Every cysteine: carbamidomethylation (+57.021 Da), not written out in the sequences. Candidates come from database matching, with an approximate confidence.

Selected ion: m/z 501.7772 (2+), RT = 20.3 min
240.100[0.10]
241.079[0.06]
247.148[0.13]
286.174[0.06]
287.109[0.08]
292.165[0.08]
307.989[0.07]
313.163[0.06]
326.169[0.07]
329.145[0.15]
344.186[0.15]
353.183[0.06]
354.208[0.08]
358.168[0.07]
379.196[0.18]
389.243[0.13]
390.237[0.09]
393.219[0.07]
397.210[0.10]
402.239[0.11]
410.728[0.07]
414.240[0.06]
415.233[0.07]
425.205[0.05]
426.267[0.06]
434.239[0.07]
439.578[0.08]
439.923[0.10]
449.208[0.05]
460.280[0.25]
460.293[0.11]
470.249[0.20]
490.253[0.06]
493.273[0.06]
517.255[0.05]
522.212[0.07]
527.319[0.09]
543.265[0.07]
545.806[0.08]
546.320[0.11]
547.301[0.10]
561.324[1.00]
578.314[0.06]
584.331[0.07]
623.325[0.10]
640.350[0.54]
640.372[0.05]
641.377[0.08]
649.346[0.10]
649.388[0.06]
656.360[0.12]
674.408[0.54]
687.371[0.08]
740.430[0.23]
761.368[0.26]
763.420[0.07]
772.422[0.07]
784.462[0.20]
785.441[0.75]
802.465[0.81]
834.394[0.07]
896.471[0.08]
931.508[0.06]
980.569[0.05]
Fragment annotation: 389.243 [y3], 460.280 [y4], 561.324 [y5], 674.408 [y6], 802.465 [y7], 931.508 [y8], 329.145 [b3], 784.462 [y7-H2O], 785.441 [y7-NH3], 393.219 [y7-NH3++], 425.205 [b4-NH3], 286.174 [int(ITA)]
Putative IDs: {"AEQITALEK": "99%"}
Monoisotopic mass: 1001.5393 Da
Mass error: +0.5 ppm
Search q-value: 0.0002
Protein: Protein translocase subunit SecA (secA, Q57AV4)
Protein positions: 27-35
Protein's organism: Brucella abortus
Likely co-fragmented peptide: ALHAQGAIVGLHGTR, charge 3, m/z 500.95; its peaks: 470.249 [y4], 640.350 [y6], 649.346 [b7], 980.569 [y10]

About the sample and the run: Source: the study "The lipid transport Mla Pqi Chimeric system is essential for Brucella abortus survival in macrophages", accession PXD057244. organism=Brucella abortus. The digest was prepared with trypsin. The data come from timsTOF Pro.